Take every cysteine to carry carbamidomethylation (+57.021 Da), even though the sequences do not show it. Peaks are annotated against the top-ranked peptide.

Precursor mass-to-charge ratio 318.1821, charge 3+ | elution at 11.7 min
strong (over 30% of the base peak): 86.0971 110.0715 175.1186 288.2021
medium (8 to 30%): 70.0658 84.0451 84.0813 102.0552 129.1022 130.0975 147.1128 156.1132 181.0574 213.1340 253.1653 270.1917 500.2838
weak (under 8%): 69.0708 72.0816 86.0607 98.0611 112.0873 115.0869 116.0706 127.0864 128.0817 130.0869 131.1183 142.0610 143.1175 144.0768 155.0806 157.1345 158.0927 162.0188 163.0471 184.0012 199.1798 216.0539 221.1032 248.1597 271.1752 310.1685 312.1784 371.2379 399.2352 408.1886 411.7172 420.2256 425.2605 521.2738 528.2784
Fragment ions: imm. L/I at 86.0971, imm. H at 110.0715, y1+ at 175.1186, y2+ at 288.2021, b2-NH3+ at 253.1653, imm. E-H2O at 84.0451, a4+ at 500.2838, b2+ at 270.1917, imm. E at 102.0552, y3++ at 213.1340, b4+ at 528.2784, y1-NH3+ at 158.0927, imm. R-NH3 at 112.0873, y2-NH3+ at 271.1752, precursor-H2O+++ at 312.1784, b3+ at 399.2352, y3+ at 425.2605, a3+ at 371.2379, b2-NH3++ at 127.0864, y6-NH3++ at 411.7172, y6++ at 420.2256
Peptide: LREEHIR
ID confidence: secure, 99%
Lower-ranked matches: -
Modifications: none
Elemental formula: C40H69N15O12
Theoretical neutral mass: 951.5250 Da
Precursor mass error: -0.6 ppm
Backbone bonds with an ion: 6 of 6
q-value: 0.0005
Neutral mass: 951.524 Da
Stretches of unproven order: none

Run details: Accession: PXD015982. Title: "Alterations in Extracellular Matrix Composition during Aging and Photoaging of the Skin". Sample origin: Homo sapiens. Recorded for this sample: material: skin, hip. Proteolysis: trypsin. Data were collected on LTQ Orbitrap Velos.